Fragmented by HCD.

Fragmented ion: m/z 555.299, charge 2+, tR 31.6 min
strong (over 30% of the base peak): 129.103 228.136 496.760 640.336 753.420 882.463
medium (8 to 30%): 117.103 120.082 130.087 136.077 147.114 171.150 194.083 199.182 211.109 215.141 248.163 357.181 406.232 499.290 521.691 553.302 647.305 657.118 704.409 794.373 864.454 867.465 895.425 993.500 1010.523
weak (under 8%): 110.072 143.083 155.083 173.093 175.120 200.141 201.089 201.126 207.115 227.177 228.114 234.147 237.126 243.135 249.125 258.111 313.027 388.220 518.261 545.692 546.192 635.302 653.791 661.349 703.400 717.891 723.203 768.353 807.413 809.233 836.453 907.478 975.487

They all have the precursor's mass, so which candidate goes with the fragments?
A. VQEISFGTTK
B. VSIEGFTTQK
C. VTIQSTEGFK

A - VQEISFGTTK. The b and y ion matches total 10 for A, 2 for B and 3 for C.

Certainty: 0.99
Ion assignments:
m/z 147.114: y1
m/z 248.163: y2
m/z 406.232: y4
m/z 553.302: y5
m/z 640.336: y6
m/z 753.420: y7
m/z 882.463: y8
m/z 1010.523: y9
m/z 228.136: b2
m/z 357.181: b3
m/z 129.103: y1-H2O
m/z 130.087: y1-NH3
m/z 388.220: y4-H2O
m/z 864.454: y8-H2O
m/z 993.500: y9-NH3
m/z 496.760: y9-H2O++
m/z 211.109: b2-NH3
m/z 200.141: a2
m/z 201.126: internal-IS
m/z 215.141: internal-EI-CO
m/z 243.135: internal-EI
m/z 258.111: internal-QE
m/z 120.082: Imm-F